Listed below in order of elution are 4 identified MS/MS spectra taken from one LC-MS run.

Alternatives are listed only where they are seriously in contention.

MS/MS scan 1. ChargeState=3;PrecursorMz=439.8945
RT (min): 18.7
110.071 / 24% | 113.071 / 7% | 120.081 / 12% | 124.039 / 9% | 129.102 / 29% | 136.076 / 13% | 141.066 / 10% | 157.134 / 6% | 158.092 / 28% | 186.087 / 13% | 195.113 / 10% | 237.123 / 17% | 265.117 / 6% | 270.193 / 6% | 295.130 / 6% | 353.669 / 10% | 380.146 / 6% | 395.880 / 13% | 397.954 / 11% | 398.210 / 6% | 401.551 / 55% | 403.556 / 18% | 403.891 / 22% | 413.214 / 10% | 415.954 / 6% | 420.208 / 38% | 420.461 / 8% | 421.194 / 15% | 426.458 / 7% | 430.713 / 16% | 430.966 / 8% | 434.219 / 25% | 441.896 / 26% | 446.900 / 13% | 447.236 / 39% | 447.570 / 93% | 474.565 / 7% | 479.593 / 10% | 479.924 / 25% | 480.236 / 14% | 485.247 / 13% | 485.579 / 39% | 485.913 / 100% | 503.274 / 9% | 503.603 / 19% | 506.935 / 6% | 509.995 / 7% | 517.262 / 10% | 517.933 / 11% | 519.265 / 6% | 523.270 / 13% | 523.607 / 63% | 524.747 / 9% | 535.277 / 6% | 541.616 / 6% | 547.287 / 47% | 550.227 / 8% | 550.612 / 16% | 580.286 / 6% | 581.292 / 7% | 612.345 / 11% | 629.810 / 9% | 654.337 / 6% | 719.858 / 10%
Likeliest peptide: RIINDREMRD (90%)
Annotated peaks:
110.071 / 24% unassigned | 113.071 / 7% unassigned | 120.081 / 12% unassigned | 124.039 / 9% unassigned | 129.102 / 29% unassigned | 136.076 / 13% unassigned | 141.066 / 10% unassigned | 157.134 / 6% unassigned | 158.092 / 28% unassigned | 186.087 / 13% unassigned | 195.113 / 10% unassigned | 237.123 / 17% unassigned | 265.117 / 6% unassigned | 270.193 / 6% b2 | 295.130 / 6% unassigned | 353.669 / 10% y5(2+) | 380.146 / 6% unassigned | 395.880 / 13% unassigned | 397.954 / 11% unassigned | 398.210 / 6% unassigned | 401.551 / 55% unassigned | 403.556 / 18% unassigned | 403.891 / 22% unassigned | 413.214 / 10% unassigned | 415.954 / 6% unassigned | 420.208 / 38% unassigned | 420.461 / 8% unassigned | 421.194 / 15% y3 | 426.458 / 7% unassigned | 430.713 / 16% unassigned | 430.966 / 8% unassigned | 434.219 / 25% precursor-17(3+) | 441.896 / 26% unassigned | 446.900 / 13% unassigned | 447.236 / 39% unassigned | 447.570 / 93% unassigned | 474.565 / 7% unassigned | 479.593 / 10% unassigned | 479.924 / 25% unassigned | 480.236 / 14% unassigned | 485.247 / 13% unassigned | 485.579 / 39% unassigned | 485.913 / 100% unassigned | 503.274 / 9% unassigned | 503.603 / 19% unassigned | 506.935 / 6% unassigned | 509.995 / 7% unassigned | 517.262 / 10% unassigned | 517.933 / 11% unassigned | 519.265 / 6% unassigned | 523.270 / 13% unassigned | 523.607 / 63% unassigned | 524.747 / 9% y8(2+) | 535.277 / 6% unassigned | 541.616 / 6% unassigned | 547.287 / 47% unassigned | 550.227 / 8% y4 | 550.612 / 16% unassigned | 580.286 / 6% unassigned | 581.292 / 7% y9(2+) | 612.345 / 11% b5 | 629.810 / 9% unassigned | 654.337 / 6% unassigned | 719.858 / 10% unassigned

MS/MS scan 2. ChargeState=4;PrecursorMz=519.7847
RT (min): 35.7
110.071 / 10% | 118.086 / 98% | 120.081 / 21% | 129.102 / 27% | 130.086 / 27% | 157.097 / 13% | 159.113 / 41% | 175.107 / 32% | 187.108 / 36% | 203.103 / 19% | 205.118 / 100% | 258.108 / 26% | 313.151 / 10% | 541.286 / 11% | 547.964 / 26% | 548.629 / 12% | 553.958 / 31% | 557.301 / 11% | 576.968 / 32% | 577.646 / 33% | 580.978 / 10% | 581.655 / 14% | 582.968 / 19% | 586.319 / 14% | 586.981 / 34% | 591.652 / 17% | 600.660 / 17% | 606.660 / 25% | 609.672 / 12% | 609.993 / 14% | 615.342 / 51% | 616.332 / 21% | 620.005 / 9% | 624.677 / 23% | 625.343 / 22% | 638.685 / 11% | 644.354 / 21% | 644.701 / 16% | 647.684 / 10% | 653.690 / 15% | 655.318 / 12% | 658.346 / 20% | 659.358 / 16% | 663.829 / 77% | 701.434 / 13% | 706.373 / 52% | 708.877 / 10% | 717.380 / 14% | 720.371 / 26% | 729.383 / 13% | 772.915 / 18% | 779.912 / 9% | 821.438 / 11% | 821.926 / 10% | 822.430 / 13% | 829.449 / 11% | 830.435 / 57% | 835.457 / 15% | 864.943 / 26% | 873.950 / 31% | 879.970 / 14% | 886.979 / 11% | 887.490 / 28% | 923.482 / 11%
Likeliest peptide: TTGTTTRRFVGHTKDVLSV (90%)
Annotated peaks:
110.071 / 10% Imm-H | 118.086 / 98% y1 | 120.081 / 21% Imm-F | 129.102 / 27% unassigned | 130.086 / 27% unassigned | 157.097 / 13% unassigned | 159.113 / 41% unassigned | 175.107 / 32% a2 | 187.108 / 36% y2-18 | 203.103 / 19% b2 | 205.118 / 100% y2 | 258.108 / 26% unassigned | 313.151 / 10% unassigned | 541.286 / 11% unassigned | 547.964 / 26% unassigned | 548.629 / 12% unassigned | 553.958 / 31% b15(3+) | 557.301 / 11% unassigned | 576.968 / 32% unassigned | 577.646 / 33% unassigned | 580.978 / 10% unassigned | 581.655 / 14% unassigned | 582.968 / 19% unassigned | 586.319 / 14% unassigned | 586.981 / 34% b16(3+) | 591.652 / 17% unassigned | 600.660 / 17% unassigned | 606.660 / 25% unassigned | 609.672 / 12% unassigned | 609.993 / 14% unassigned | 615.342 / 51% unassigned | 616.332 / 21% unassigned | 620.005 / 9% unassigned | 624.677 / 23% b17(3+) | 625.343 / 22% y17(3+) | 638.685 / 11% unassigned | 644.354 / 21% unassigned | 644.701 / 16% unassigned | 647.684 / 10% unassigned | 653.690 / 15% b18(3+) | 655.318 / 12% unassigned | 658.346 / 20% b12(2+) | 659.358 / 16% unassigned | 663.829 / 77% unassigned | 701.434 / 13% unassigned | 706.373 / 52% unassigned | 708.877 / 10% b13(2+) | 717.380 / 14% unassigned | 720.371 / 26% unassigned | 729.383 / 13% unassigned | 772.915 / 18% b14(2+) | 779.912 / 9% unassigned | 821.438 / 11% b15-18(2+) | 821.926 / 10% b15-17(2+) | 822.430 / 13% b15-17(2+) 13C | 829.449 / 11% unassigned | 830.435 / 57% b15(2+) | 835.457 / 15% unassigned | 864.943 / 26% unassigned | 873.950 / 31% unassigned | 879.970 / 14% b16(2+) | 886.979 / 11% unassigned | 887.490 / 28% unassigned | 923.482 / 11% unassigned

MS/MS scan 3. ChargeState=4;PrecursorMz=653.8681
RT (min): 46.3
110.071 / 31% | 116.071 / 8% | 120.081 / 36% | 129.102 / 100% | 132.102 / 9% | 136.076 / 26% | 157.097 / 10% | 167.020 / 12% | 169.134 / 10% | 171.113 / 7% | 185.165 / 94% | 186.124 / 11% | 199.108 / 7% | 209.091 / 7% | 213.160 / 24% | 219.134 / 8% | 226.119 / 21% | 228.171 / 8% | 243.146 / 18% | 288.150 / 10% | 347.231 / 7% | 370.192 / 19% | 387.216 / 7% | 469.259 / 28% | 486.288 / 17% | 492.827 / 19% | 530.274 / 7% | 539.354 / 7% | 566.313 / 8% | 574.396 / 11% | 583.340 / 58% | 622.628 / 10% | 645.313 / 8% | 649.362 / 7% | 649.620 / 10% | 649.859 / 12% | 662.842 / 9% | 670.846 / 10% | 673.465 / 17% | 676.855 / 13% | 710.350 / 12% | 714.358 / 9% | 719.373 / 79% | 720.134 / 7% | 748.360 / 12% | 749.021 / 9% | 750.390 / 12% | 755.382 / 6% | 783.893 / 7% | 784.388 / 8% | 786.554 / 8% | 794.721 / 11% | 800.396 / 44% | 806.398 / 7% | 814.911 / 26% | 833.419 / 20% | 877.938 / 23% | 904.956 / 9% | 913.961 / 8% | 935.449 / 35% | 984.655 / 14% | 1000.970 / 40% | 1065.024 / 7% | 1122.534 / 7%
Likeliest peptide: SNGKPRDNKQAGVFEPTIVKVKSL (90%)
Annotated peaks:
110.071 / 31% unassigned | 116.071 / 8% unassigned | 120.081 / 36% Imm-F | 129.102 / 100% unassigned | 132.102 / 9% y1 | 136.076 / 26% unassigned | 157.097 / 10% unassigned | 167.020 / 12% unassigned | 169.134 / 10% unassigned | 171.113 / 7% unassigned | 185.165 / 94% unassigned | 186.124 / 11% unassigned | 199.108 / 7% unassigned | 209.091 / 7% unassigned | 213.160 / 24% unassigned | 219.134 / 8% y2 | 226.119 / 21% unassigned | 228.171 / 8% unassigned | 243.146 / 18% unassigned | 288.150 / 10% unassigned | 347.231 / 7% y3 | 370.192 / 19% unassigned | 387.216 / 7% unassigned | 469.259 / 28% unassigned | 486.288 / 17% unassigned | 492.827 / 19% y9(2+) | 530.274 / 7% unassigned | 539.354 / 7% unassigned | 566.313 / 8% unassigned | 574.396 / 11% y5 | 583.340 / 58% unassigned | 622.628 / 10% unassigned | 645.313 / 8% unassigned | 649.362 / 7% precursor-18(4+) | 649.620 / 10% precursor-17(4+) | 649.859 / 12% unassigned | 662.842 / 9% unassigned | 670.846 / 10% unassigned | 673.465 / 17% y6 | 676.855 / 13% b13(2+) | 710.350 / 12% unassigned | 714.358 / 9% unassigned | 719.373 / 79% unassigned | 720.134 / 7% unassigned | 748.360 / 12% unassigned | 749.021 / 9% unassigned | 750.390 / 12% b14(2+) | 755.382 / 6% b7 | 783.893 / 7% unassigned | 784.388 / 8% unassigned | 786.554 / 8% y7 | 794.721 / 11% unassigned | 800.396 / 44% unassigned | 806.398 / 7% b15-17(2+) | 814.911 / 26% b15(2+) | 833.419 / 20% unassigned | 877.938 / 23% unassigned | 904.956 / 9% b17-18(2+) | 913.961 / 8% b17(2+) | 935.449 / 35% unassigned | 984.655 / 14% y9 | 1000.970 / 40% unassigned | 1065.024 / 7% unassigned | 1122.534 / 7% unassigned

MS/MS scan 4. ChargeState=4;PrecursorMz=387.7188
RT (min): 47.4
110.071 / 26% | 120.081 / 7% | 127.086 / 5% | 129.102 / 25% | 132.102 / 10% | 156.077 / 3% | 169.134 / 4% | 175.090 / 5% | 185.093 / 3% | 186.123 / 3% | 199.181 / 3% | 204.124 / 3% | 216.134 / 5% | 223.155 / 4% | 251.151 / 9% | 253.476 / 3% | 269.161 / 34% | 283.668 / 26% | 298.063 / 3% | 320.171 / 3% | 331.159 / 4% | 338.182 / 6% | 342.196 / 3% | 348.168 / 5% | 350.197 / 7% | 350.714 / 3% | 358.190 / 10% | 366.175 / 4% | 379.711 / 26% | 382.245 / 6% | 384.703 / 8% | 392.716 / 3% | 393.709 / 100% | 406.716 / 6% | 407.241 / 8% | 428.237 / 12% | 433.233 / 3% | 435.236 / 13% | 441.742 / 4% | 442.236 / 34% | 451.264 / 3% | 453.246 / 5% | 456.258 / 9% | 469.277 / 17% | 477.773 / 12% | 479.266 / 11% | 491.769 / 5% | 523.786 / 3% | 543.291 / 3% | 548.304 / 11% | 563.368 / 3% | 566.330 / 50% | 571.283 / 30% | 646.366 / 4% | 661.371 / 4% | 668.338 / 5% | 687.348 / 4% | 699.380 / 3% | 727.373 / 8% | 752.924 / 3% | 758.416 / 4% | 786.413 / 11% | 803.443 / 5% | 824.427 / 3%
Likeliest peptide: SKDVREAPVPSLHL (99%)
Annotated peaks:
110.071 / 26% Imm-H | 120.081 / 7% unassigned | 127.086 / 5% unassigned | 129.102 / 25% unassigned | 132.102 / 10% y1 | 156.077 / 3% unassigned | 169.134 / 4% unassigned | 175.090 / 5% unassigned | 185.093 / 3% PS internal | 186.123 / 3% unassigned | 199.181 / 3% unassigned | 204.124 / 3% unassigned | 216.134 / 5% b2 | 223.155 / 4% unassigned | 251.151 / 9% y2-18 | 253.476 / 3% unassigned | 269.161 / 34% y2 | 283.668 / 26% y5(2+) | 298.063 / 3% unassigned | 320.171 / 3% SLH-18 internal | 331.159 / 4% b3 | 338.182 / 6% SLH internal | 342.196 / 3% unassigned | 348.168 / 5% unassigned | 350.197 / 7% unassigned | 350.714 / 3% unassigned | 358.190 / 10% b6(2+) | 366.175 / 4% unassigned | 379.711 / 26% unassigned | 382.245 / 6% y3 | 384.703 / 8% b7-18(2+) | 392.716 / 3% unassigned | 393.709 / 100% b7(2+) | 406.716 / 6% unassigned | 407.241 / 8% unassigned | 428.237 / 12% unassigned | 433.233 / 3% b8-18(2+) | 435.236 / 13% PSLH internal | 441.742 / 4% unassigned | 442.236 / 34% b8(2+) | 451.264 / 3% y4-18 | 453.246 / 5% unassigned | 456.258 / 9% VREA internal | 469.277 / 17% y4 | 477.773 / 12% unassigned | 479.266 / 11% unassigned | 491.769 / 5% b9(2+) | 523.786 / 3% unassigned | 543.291 / 3% unassigned | 548.304 / 11% unassigned | 563.368 / 3% unassigned | 566.330 / 50% y5 | 571.283 / 30% unassigned | 646.366 / 4% unassigned | 661.371 / 4% unassigned | 668.338 / 5% unassigned | 687.348 / 4% unassigned | 699.380 / 3% unassigned | 727.373 / 8% unassigned | 752.924 / 3% unassigned | 758.416 / 4% a7 | 786.413 / 11% b7 | 803.443 / 5% unassigned | 824.427 / 3% unassigned

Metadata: Species in the dataset: Escherichia coli and Homo sapiens. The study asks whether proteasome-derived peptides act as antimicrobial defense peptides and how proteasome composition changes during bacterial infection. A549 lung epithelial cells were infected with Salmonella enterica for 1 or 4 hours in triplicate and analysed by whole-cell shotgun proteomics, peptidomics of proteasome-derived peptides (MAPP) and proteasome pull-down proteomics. Sample conditions: strain: A549; material: cells. Measurement was carried out with no protease digestion. For these measurements the instrument was Orbitrap Exploris 480 and fragmentation was done by HCD.